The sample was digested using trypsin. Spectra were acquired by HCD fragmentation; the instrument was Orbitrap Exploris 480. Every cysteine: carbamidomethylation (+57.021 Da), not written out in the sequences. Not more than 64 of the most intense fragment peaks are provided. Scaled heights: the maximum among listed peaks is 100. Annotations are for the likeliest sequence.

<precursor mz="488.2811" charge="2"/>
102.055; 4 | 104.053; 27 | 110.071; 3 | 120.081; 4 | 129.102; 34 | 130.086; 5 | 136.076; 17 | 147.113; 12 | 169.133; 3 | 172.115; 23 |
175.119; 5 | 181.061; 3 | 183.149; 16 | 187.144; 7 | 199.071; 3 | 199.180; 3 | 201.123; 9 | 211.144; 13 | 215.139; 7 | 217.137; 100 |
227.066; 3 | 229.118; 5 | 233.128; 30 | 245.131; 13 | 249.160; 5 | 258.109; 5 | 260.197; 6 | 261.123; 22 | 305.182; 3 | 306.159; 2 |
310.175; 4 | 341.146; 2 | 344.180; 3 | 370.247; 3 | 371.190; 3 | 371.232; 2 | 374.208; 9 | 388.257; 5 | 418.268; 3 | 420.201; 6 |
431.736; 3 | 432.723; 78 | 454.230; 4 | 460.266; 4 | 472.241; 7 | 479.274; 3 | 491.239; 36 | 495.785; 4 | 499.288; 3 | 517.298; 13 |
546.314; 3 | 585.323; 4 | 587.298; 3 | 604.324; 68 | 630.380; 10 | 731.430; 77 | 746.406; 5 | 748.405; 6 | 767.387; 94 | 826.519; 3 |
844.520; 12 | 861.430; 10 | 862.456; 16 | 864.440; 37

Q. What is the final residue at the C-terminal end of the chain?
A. The residue is lysine (K).

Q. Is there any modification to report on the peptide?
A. No reportable modification.

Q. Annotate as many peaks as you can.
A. 147.113 y1 +K; 260.197 y2 +L; 388.257 y3 +Q; 517.298 y4 +E; 630.380 y5 +I; 731.430 y6 +T; 844.520 y7 +I; 245.131 b2 +MI; 129.102 y1-H2O; 130.086 y1-NH3; 370.247 y3-H2O; 371.232 y3-NH3; 499.288 y4-H2O; 217.137 a2; 479.274 parent-H2O++; 344.180 TIE internal; 371.190 IEQ internal; 472.241 TIEQ internal; 102.055 Imm-E; 104.053 Imm-M

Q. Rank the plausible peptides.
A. MITIEQLK
ID confidence: secure
Likely also present: LPYLANMR/2 at m/z 489.27, with 175.119 y1; 211.144 b2; 306.159 y2; 374.208 b3; 420.201 y3; 491.239 y4; 604.324 y5; 767.387 y6; 864.440 y7